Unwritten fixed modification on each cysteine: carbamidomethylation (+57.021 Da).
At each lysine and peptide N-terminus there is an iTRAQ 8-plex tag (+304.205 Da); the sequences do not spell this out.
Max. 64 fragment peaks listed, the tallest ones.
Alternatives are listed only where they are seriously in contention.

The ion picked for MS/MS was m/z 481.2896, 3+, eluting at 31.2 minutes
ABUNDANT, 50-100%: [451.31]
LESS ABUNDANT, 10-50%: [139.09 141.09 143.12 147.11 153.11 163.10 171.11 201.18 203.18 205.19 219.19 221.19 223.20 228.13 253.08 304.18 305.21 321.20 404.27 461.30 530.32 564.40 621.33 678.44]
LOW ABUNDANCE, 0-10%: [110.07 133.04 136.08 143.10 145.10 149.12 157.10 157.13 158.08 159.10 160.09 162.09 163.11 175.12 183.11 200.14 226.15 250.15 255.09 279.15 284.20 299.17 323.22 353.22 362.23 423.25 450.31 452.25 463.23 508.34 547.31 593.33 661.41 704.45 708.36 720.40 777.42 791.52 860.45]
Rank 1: VGCVGTIK, 99%
Modified residues: only the fixed ones
Molecular formula: C49[13C]14H112N16[15N]2O17S
Precursor error: -7.9 ppm
Backbone bonds with an ion: 7 of 7
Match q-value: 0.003
Protein match: Beta-glucuronidase (C7M84_021841, A0A423S8R7)
Location: 201-208
Organism: Penaeus vannamei
Peptide ends: one end was not made by the enzyme
Annotated peaks:
mz,ion
451.31,y1 +K
564.40,y2 +I
404.27,b1 +V
461.30,b2 +G
621.33,b3 +C
720.40,b4 +V
777.42,b5 +G
704.45,y4-H2O
353.22,y4-NH3 2+
860.45,b6-H2O
593.33,a3
133.04,immonium C(cam)
305.21,whole tag

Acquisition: The sample is from Penaeus vannamei. Experimental condition: material: hepatopancreas; treatment: white spot syndrome virus infection; time: 12 h post infection. Protease: trypsin. Acquisition instrument: Q Exactive HF.